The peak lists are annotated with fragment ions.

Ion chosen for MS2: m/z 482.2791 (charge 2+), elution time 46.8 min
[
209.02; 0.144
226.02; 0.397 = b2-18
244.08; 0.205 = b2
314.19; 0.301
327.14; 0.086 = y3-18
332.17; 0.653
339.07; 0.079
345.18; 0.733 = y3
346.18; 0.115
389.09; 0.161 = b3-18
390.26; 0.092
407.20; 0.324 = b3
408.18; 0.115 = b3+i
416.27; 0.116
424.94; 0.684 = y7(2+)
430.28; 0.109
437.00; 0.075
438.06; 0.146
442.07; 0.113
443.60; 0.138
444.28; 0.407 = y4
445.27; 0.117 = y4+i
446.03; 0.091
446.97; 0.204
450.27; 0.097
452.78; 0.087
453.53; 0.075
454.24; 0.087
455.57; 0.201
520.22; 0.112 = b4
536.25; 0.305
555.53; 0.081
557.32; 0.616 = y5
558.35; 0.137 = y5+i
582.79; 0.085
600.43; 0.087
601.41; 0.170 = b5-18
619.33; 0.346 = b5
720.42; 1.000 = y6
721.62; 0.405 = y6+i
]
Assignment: DKYLVPTK
Est. probability: 0.99
Runners-up: none found
Modified residues: none
Share of listed intensity explained: 63%
Backbone bonds with an ion: 5 of 7
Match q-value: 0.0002
Source protein: Signal recognition particle subunit srp72 (srp72, O59787)
Protein positions: 469-476
Species: Schizosaccharomyces pombe
Observed mass: 962.544 Da

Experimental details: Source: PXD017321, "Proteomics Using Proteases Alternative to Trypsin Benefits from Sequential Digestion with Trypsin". The origin of the sample is Schizosaccharomyces pombe OY26. Experimental condition: strain: oy26; material: whole cell lysate; extract: in-gel digest with AspN. Proteins were proteolysed with Asp-N. Spectra from LTQ Orbitrap Elite, fragmentation method CID. MS2 resolution: low (0.5 m/z tolerance).